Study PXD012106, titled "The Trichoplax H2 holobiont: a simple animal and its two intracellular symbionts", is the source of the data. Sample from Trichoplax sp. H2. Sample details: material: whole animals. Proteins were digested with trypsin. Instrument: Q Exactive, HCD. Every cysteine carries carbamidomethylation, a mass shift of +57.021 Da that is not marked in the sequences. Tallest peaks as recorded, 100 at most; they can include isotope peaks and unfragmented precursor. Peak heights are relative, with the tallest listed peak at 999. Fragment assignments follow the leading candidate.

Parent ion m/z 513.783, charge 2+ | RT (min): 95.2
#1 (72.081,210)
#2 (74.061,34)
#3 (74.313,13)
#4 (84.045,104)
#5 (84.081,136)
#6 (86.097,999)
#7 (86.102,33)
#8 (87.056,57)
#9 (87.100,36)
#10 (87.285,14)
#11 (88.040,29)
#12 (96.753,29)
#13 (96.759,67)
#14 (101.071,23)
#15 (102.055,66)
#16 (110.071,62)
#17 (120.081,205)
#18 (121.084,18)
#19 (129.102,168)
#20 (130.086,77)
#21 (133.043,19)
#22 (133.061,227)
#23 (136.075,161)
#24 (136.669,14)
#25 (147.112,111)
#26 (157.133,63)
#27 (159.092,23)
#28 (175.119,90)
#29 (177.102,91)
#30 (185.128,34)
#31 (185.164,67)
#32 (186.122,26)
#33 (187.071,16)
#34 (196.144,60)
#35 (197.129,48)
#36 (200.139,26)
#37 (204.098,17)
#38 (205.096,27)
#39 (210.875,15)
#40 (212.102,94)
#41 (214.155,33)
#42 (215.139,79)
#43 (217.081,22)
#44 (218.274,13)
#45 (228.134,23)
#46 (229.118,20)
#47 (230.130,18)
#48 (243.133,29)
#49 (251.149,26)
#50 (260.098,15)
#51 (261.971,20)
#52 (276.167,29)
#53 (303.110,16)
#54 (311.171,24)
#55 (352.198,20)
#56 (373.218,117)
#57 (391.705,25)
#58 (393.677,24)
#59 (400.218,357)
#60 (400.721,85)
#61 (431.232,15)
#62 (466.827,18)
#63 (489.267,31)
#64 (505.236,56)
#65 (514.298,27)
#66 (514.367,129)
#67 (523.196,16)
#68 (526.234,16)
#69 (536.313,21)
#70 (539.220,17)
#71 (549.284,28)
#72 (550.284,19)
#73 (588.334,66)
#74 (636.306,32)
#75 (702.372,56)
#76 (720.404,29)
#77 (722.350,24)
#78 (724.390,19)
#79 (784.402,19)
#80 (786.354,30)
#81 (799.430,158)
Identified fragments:
y1: 147.11
y5: 489.27
y6: 588.33
y7: 702.37
y8: 799.43
y8^2: 400.22
b3: 228.13
y1-18: 129.10
y1-17: 130.09
y8-17^2: 391.71
a2: 87.06
a3: 200.14
int. PN: 212.10
int. VE: 229.12
int. PNV: 311.17
imm V: 72.08
imm E-18: 84.05
imm K-17: 84.08
imm L/I: 86.10
imm E: 102.06
imm L/I+i: 87.10
y8^2+i: 400.72
Ranked matches:
1. GGIPNVEAAAK (prob. 98%)
Share of listed intensity explained: 54%
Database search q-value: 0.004
From protein: CP-type G domain-containing protein (TRIADDRAFT_23415, B3RUV1)
Residues: 340-350
Measured neutral mass: 1025.551 Da
Order taken from the database: G1-I3, E7-A10